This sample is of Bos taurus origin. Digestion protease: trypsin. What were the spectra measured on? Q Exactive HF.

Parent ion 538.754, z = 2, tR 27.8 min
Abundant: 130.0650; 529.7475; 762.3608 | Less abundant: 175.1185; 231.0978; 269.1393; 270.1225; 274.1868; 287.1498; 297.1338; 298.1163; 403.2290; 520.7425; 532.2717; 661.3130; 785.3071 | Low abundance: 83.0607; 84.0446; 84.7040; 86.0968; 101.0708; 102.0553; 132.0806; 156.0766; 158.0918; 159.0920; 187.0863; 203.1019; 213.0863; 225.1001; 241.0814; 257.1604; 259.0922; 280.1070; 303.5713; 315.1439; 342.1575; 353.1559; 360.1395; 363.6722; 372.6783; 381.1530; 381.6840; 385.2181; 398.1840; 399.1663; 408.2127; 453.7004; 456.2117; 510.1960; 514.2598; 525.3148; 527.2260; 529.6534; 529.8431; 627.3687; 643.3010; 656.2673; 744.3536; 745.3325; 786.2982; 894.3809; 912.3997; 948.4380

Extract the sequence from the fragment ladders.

Converting the precursor at m/z 538.754 (2+) to neutral mass gives 1075.493 Da.

y series, C-terminal end first, starting from the mass of water plus a proton (19.018):
y1 175.1185: +156.1007 = R
y2 274.1868: +99.0683 = V
y3 403.2290: +129.0422 = E
y4 532.2717: +129.0427 = E
y5 661.3130: +129.0413 = E
y6 762.3608: +101.0478 = T
y7 948.4380: +186.0772 = W
Interval from the last y ion to the full peptide (MH+): 128.06 = Q

The match is the peptide QWTEEEVR. Its calculated mass is 1075.493 Da.

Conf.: confident, 99%
Peak labels: 175.1185 [y1]; 274.1868 [y2]; 403.2290 [y3]; 532.2717 [y4]; 661.3130 [y5]; 762.3608 [y6]; 381.6840 [y6 2+]; 948.4380 [y7]; 315.1439 [b2]; 158.0918 [y1-NH3]; 257.1604 [y2-NH3]; 385.2181 [y3-H2O]; 514.2598 [y4-H2O]; 643.3010 [y5-H2O]; 744.3536 [y6-H2O]; 745.3325 [y6-NH3]; 372.6783 [y6-H2O 2+]; 297.1338 [b2-H2O]; 298.1163 [b2-NH3]; 398.1840 [b3-H2O]; 399.1663 [b3-NH3]; 527.2260 [b4-H2O]; 656.2673 [b5-H2O]; 785.3071 [b6-H2O]; 786.2982 [b6-NH3]; 101.0708 [a1]; 287.1498 [a2]; 529.7475 [prec-H2O 2+]; 203.1019 [internal TE-CO]; 213.0863 [internal TE-H2O]; 231.0978 [internal TE]; 241.0814 [internal EE-H2O]; 259.0922 [internal EE]; 360.1395 [internal TEE]; 84.0446 [Imm-E-H2O]; 102.0553 [Imm-E]; 159.0920 [Imm-W]